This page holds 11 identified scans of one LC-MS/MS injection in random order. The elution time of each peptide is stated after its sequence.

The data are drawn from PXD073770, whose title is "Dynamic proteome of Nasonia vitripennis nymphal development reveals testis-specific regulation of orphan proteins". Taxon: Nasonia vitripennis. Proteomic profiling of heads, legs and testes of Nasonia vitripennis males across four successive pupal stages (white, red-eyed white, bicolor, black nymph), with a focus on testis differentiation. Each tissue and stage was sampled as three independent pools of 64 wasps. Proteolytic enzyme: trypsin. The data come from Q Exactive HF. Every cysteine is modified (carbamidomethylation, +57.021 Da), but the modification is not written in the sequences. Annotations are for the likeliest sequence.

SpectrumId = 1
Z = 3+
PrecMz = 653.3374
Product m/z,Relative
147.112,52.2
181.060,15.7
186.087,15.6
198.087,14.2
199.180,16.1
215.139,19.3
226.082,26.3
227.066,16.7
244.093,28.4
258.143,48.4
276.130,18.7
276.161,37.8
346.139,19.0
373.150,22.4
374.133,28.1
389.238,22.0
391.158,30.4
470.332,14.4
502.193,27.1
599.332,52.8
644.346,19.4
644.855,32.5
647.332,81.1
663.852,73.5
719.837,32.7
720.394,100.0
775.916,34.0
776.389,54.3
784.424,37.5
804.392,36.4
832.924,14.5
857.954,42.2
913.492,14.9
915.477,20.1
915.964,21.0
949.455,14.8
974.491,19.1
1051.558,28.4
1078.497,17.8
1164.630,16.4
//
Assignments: {"y1": 147.11, "y3": 389.24, "y8": 913.49, "y10++": 599.33, "y11++": 663.85, "y12++": 720.39, "y13++": 784.42, "y14++": 857.95, "y15++": 915.48, "b2": 244.09, "b3": 391.16, "y2-H2O": 258.14, "y13-NH3++": 775.92, "b2-H2O": 226.08, "b2-NH3": 227.07, "b3-H2O": 373.15, "b3-NH3": 374.13, "b4-NH3": 502.19, "b12-H2O++": 719.84, "b13-H2O++": 776.39, "b14-H2O++": 832.92, "precursor-H2O+++": 647.33, "int(NA)": 186.09}
Top candidate: QDFQLEQRPENALIEK - 99%
RT: 51.9 min

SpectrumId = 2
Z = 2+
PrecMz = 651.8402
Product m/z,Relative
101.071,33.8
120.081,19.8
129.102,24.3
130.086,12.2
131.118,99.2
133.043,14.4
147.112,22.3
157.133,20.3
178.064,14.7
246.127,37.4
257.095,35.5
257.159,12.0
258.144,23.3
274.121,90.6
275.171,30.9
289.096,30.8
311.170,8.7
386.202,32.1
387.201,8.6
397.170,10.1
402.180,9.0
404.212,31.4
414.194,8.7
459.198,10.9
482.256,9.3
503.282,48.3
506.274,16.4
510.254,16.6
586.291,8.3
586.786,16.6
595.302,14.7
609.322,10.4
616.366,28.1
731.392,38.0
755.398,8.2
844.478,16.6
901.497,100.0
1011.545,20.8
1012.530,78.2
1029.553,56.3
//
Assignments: {"y1": 147.11, "y2": 275.17, "y3": 404.21, "y4": 503.28, "y5": 616.37, "y6": 731.39, "y7": 844.48, "y8": 901.50, "y9": 1029.55, "y10++": 595.30, "b2": 274.12, "b3": 402.18, "b4": 459.20, "y1-H2O": 129.10, "y1-NH3": 130.09, "y2-H2O": 257.16, "y2-NH3": 258.14, "y3-H2O": 386.20, "y9-H2O": 1011.55, "y9-NH3": 1012.53, "y9-H2O++": 506.27, "y10-H2O++": 586.29, "y10-NH3++": 586.79, "a2": 246.13, "int(CQ)": 289.10, "Imm-Q": 101.07, "Imm-C(cam)": 133.04}
Top candidate: LCQGLDIVEQK - 99%
RT: 49.5 min

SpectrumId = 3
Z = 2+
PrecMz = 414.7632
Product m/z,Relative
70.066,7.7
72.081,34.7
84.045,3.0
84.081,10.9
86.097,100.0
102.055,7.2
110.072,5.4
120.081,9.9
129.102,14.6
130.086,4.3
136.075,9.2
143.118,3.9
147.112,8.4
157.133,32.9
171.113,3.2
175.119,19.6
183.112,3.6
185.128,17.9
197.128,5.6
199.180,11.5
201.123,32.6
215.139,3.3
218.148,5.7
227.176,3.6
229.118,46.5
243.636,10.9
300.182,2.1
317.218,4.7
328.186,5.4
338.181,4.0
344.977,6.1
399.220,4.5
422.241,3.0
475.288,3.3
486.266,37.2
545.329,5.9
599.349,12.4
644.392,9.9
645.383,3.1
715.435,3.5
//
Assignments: {"y1": 147.11, "y2": 218.15, "y3": 317.22, "y5": 545.33, "y6": 644.39, "y7": 715.44, "b2": 185.13, "y1-H2O": 129.10, "y1-NH3": 130.09, "y2-NH3": 201.12, "a2": 157.13, "int(AV-CO)": 143.12, "int(AV)": 171.11, "int(VE)": 229.12, "int(VEV)": 328.19, "int(AVEV)": 399.22, "Imm-V": 72.08, "Imm-E-H2O": 84.05, "Imm-K-NH3": 84.08, "Imm-L/I": 86.10, "Imm-E": 102.06}
Top candidate: LAVEVVAK - 99%
RT: 36.6 min

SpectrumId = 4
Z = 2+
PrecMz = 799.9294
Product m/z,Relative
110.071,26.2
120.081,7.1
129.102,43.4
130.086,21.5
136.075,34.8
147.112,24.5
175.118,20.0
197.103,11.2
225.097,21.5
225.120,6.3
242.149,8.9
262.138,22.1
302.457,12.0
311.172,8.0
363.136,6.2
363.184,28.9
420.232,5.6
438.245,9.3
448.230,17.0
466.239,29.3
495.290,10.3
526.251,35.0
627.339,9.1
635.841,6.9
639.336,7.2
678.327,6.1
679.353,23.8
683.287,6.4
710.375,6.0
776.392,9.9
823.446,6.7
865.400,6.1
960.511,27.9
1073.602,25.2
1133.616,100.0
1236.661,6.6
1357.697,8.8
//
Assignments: {"y1": 147.11, "y2": 262.14, "y3": 363.18, "y4": 526.25, "y5": 639.34, "y6": 710.38, "y7": 823.45, "y10": 1133.62, "y11++": 635.84, "y12": 1357.70, "y12++": 679.35, "b2": 242.15, "b4": 466.24, "b7": 776.39, "b9": 960.51, "b10": 1073.60, "b11": 1236.66, "y1-H2O": 129.10, "y1-NH3": 130.09, "y11-NH3++": 627.34, "b2-NH3": 225.12, "b3-H2O": 311.17, "b4-H2O": 448.23, "a4": 438.25, "int(SH-CO)": 197.10, "int(SH)": 225.10, "int(PNVLA)": 495.29, "Imm-H": 110.07, "Imm-Y": 136.08}
Top candidate: IQSHPNVLAIYTDK - 99%
RT: 48.5 min

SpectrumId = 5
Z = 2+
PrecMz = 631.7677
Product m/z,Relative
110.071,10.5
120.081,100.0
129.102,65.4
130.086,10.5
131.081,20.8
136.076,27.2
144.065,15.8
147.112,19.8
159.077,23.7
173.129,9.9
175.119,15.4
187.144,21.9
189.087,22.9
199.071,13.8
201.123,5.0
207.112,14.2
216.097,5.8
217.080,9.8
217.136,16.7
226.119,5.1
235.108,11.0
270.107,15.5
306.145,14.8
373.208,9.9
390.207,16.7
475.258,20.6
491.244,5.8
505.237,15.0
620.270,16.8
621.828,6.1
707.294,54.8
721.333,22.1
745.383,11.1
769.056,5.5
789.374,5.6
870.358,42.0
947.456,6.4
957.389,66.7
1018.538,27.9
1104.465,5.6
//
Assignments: {"y1": 175.12, "y3": 390.21, "y4": 505.24, "y5": 620.27, "y6": 707.29, "y7": 870.36, "y8": 957.39, "y9": 1104.47, "b2": 159.08, "b3": 306.15, "a2": 131.08, "int(FS-CO)": 207.11, "int(SQ)": 216.10, "int(FS)": 235.11, "Imm-F": 120.08, "Imm-Y": 136.08}
Top candidate: SAFSYSDDSQR - 99%
RT: 29.8 min

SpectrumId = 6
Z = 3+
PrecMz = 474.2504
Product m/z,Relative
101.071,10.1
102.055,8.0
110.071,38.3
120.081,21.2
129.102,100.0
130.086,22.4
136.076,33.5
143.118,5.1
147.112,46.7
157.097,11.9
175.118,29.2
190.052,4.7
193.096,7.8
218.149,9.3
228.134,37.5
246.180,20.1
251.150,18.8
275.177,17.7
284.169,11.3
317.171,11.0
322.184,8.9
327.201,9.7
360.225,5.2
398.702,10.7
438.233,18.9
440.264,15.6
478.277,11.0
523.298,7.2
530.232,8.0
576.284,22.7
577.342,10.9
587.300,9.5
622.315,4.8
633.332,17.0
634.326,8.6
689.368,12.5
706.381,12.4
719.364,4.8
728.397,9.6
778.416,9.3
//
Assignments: {"y1": 147.11, "y2": 284.17, "y4": 440.26, "y5": 587.30, "y10++": 576.28, "b2": 157.10, "b5": 478.28, "b6": 577.34, "b7": 706.38, "y1-NH3": 130.09, "y5-CH4SO": 523.30, "a2": 129.10, "int(LH)": 251.15, "int(LHA)": 322.18, "Imm-Q": 101.07, "Imm-E": 102.06, "Imm-H": 110.07}
Top candidate: GVLHAVEQM[Oxidation]GVHK - 99%
RT: 22.7 min

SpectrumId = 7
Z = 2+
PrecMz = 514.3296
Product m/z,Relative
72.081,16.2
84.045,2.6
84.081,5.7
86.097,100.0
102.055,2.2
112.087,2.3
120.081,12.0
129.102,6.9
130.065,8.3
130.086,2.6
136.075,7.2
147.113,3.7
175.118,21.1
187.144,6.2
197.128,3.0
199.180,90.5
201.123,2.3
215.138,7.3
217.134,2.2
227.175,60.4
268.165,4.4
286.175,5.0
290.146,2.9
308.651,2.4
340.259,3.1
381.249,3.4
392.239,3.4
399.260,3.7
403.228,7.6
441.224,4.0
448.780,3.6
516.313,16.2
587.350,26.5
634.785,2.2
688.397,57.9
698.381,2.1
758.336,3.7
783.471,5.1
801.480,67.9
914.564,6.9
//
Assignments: {"y1": 175.12, "y2": 290.15, "y3": 403.23, "y4": 516.31, "y5": 587.35, "y6": 688.40, "y7": 801.48, "y8": 914.56, "b2": 227.18, "b3": 340.26, "y7-H2O": 783.47, "y7-H2O++": 392.24, "y8-H2O++": 448.78, "a2": 199.18, "int(LT-CO)": 187.14, "int(LT-H2O)": 197.13, "int(LT)": 215.14, "int(LTA-H2O)": 268.17, "int(LTA)": 286.18, "int(LLTA)": 399.26, "Imm-L/I": 86.10, "Imm-R-NH3": 112.09}
Top candidate: LLLTALLDR - 99%
RT: 82.5 min

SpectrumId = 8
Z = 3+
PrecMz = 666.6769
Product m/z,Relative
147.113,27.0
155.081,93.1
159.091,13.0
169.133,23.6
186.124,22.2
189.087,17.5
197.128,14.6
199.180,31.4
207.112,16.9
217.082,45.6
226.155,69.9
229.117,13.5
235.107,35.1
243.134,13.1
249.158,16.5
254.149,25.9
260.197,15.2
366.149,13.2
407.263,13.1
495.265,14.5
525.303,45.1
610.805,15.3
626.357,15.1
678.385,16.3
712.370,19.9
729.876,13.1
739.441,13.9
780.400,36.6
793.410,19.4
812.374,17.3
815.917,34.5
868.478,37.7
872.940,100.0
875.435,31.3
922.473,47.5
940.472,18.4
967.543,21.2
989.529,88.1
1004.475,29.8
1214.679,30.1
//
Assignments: {"y1": 147.11, "y2": 260.20, "y3": 407.26, "y6": 678.39, "y7": 793.41, "y9": 989.53, "y9++": 495.27, "y11": 1214.68, "y13++": 729.88, "y14++": 780.40, "y15++": 815.92, "y16++": 872.94, "y17++": 922.47, "b2": 155.08, "b3": 254.15, "a3": 226.16, "int(PV-CO)": 169.13, "int(TD-CO)": 189.09, "int(PV)": 197.13, "int(TD)": 217.08}
Top candidate: GPVNATDEPKPVDAAEFLK - 99%
RT: 59.3 min

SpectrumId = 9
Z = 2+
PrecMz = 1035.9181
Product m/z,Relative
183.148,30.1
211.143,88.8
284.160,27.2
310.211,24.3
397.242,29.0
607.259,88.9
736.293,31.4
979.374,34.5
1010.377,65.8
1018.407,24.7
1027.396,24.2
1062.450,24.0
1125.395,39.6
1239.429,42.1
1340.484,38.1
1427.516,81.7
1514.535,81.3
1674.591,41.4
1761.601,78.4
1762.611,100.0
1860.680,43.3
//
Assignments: {"y5": 607.26, "y6": 736.29, "y8": 1010.38, "y9": 1125.40, "y10": 1239.43, "y11": 1340.48, "y12": 1427.52, "y13": 1514.54, "y14": 1674.59, "y15": 1761.60, "y16": 1860.68, "y17++": 979.37, "b2": 211.14, "b3": 310.21, "b4": 397.24, "a2": 183.15, "precursor-NH3++": 1027.40, "int(PVS)": 284.16, "y15 isotope": 1762.61}
Top candidate: LPVSCSSTNDCNEGNTCR - 99%
RT: 25.0 min

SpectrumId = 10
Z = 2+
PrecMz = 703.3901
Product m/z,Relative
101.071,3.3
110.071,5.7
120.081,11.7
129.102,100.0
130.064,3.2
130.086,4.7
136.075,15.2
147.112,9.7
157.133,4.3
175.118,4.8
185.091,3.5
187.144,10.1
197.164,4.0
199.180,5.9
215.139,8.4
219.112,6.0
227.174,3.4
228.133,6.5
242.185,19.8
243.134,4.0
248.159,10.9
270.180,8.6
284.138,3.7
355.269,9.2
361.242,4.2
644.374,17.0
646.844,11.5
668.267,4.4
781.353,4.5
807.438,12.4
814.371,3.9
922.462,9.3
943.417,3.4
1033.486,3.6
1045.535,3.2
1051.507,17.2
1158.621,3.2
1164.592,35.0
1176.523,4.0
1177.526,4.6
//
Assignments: {"y1": 147.11, "y2": 248.16, "y3": 361.24, "y5": 644.37, "y6": 807.44, "y7": 922.46, "y8": 1051.51, "y9": 1164.59, "y10++": 646.84, "b2": 242.19, "b3": 355.27, "b8": 1045.54, "b9": 1158.62, "y1-H2O": 129.10, "y1-NH3": 130.09, "y8-H2O": 1033.49, "int(LT-CO)": 187.14, "int(LT)": 215.14, "int(IE)": 243.13, "int(PW)": 284.14, "Imm-Y": 136.08}
Top candidate: IKIEDYPWLTK - 99%
RT: 63.5 min

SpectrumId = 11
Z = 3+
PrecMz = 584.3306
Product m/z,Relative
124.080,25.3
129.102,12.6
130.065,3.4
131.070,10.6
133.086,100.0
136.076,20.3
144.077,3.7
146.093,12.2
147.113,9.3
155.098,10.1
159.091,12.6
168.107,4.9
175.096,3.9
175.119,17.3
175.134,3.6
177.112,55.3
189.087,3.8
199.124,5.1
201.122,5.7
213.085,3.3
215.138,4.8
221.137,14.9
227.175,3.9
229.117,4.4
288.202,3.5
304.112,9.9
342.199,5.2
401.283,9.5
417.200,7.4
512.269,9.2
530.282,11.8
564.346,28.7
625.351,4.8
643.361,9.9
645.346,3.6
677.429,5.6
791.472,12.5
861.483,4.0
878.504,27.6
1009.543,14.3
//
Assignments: {"y1": 175.12, "y2": 288.20, "y3": 401.28, "y4": 564.35, "y5": 677.43, "y6": 791.47, "y7": 878.50, "y8": 1009.54, "b2": 189.09, "b3": 304.11, "b4": 417.20, "b5": 530.28, "b6": 643.36, "y7-NH3": 861.48, "b5-H2O": 512.27, "b6-H2O": 625.35, "int(DLL)": 342.20, "Imm-Y": 136.08}
Top candidate: TSDLLLVMSNLYILR - 99%
RT: 90.4 min